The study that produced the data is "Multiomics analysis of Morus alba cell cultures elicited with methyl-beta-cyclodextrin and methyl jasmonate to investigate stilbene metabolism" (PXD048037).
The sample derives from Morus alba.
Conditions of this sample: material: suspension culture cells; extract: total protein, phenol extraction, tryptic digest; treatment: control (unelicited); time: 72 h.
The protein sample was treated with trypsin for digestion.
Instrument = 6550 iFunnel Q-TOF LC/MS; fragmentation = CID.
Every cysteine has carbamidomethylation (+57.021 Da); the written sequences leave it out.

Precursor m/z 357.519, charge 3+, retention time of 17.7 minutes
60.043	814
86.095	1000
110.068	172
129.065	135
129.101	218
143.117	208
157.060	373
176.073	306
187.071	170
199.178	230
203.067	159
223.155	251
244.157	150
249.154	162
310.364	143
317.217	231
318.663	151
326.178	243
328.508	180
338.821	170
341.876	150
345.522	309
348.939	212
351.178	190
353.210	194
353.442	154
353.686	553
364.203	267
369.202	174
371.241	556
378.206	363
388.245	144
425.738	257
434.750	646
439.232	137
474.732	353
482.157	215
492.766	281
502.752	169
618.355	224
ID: SDLHTEAGLK (speculative)
Fragment annotation:
Imm-L/I: 86.095
y8^2+: 434.750
y7^2+: 378.206
y8-H2O^2+: 425.738
y3: 317.217
y6: 618.355
y1-H2O: 129.101
y7-H2O^2+: 369.202
b2: 203.067